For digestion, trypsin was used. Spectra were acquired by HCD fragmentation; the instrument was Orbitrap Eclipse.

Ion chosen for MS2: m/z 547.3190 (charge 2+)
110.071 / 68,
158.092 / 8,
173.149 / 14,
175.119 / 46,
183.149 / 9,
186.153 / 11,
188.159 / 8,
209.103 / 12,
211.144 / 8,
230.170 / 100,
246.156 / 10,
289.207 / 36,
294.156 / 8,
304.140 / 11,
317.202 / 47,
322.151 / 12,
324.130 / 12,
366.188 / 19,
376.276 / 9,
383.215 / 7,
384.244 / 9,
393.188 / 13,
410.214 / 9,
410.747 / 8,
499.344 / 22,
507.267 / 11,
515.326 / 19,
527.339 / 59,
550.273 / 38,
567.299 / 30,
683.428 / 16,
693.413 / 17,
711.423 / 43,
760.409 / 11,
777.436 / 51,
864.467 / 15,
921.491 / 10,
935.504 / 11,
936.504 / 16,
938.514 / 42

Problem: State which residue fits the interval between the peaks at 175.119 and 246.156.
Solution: The spacing comes out at 71.037. That corresponds to alanine (A), residue mass 71.037.

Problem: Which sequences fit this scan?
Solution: (+229.16)-SPLPSHAR
Match probability: 0.99

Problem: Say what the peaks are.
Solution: 175.119 -> y1, 246.156 -> y2, 383.215 -> y3, 567.299 -> y5, 777.436 -> y7, 317.202 -> b1, 527.339 -> b3, 711.423 -> b5, 158.092 -> y1-NH3, 366.188 -> y3-NH3, 550.273 -> y5-NH3, 760.409 -> y7-NH3, 693.413 -> b5-H2O, 289.207 -> a1, 499.344 -> a3, 683.428 -> a5, 183.149 -> internal-PL-CO, 209.103 -> internal-HA, 211.144 -> internal-PL, 304.140 -> internal-PSH-H2O, 322.151 -> internal-PSH, 393.188 -> internal-PSHA, 110.071 -> Imm-H, 230.170 -> tag ion

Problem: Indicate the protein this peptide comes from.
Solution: Isoform 4 of Myelin basic protein (Mbp, P04370-4), residues 66 to 73.